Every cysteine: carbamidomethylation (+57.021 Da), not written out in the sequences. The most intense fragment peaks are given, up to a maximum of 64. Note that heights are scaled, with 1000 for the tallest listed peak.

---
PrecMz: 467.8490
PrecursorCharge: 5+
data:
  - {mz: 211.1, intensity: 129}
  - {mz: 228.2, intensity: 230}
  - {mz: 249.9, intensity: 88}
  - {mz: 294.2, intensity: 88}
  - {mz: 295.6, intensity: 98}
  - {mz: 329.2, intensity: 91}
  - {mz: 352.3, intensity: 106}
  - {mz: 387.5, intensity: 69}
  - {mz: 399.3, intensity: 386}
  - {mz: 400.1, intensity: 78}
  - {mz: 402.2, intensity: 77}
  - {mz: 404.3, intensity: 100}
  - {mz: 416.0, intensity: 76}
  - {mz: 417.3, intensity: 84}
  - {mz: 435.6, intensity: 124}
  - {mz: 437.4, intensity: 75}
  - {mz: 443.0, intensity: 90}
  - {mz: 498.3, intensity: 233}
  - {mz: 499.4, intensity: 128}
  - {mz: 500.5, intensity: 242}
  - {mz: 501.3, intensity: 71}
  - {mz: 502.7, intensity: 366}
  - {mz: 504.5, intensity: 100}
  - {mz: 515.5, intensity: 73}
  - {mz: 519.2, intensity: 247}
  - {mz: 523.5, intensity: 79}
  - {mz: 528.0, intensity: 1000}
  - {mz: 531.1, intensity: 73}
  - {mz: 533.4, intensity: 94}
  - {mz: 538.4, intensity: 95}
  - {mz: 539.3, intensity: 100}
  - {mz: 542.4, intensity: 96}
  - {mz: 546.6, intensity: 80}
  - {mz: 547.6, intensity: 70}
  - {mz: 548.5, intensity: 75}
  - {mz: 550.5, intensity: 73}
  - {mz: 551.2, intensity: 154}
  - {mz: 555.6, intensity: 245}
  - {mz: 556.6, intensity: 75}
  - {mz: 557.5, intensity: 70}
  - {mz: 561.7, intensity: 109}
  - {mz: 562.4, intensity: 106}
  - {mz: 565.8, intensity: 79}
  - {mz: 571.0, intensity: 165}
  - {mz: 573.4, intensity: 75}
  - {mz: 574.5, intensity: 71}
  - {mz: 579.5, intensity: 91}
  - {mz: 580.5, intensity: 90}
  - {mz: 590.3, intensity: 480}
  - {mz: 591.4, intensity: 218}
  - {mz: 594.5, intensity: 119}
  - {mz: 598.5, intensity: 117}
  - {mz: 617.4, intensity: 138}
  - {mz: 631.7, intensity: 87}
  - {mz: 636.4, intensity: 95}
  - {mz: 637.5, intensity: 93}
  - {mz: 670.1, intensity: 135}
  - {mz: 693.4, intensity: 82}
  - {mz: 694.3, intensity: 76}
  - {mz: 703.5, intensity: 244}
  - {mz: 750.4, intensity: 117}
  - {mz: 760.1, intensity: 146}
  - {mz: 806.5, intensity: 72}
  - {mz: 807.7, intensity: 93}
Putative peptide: VQTPQSPHQHPVAPGAIADKEK [0.99]
Mods: none
Formula: C102H163N31O32
Calculated monoisotopic mass: 2334.2080 Da
Intensity explained: 32%
Taxon: Mus musculus
Fragment ions: 404.3: y3+ | 519.2: y4+ | 590.3: y5+ | 703.5: y6+ | 500.5: y10++ | 598.5: y12++ | 399.3: y12+++ | 228.2: b2+ | 329.2: b3+ | 571.0: b10++ | 502.7: b14+++ or b9++ | 591.4: y5+ 13C

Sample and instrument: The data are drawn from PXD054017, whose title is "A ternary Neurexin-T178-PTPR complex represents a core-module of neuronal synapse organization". Species in the dataset: Mus musculus and Rattus norvegicus. Sample details: material: brain membrane fraction; treatment: affinity purification with anti-NRX1A; method: Orbitrap Elite, CID top10. The peptides result from digestion with trypsin. Fragment m/z values are accurate only to about 0.5.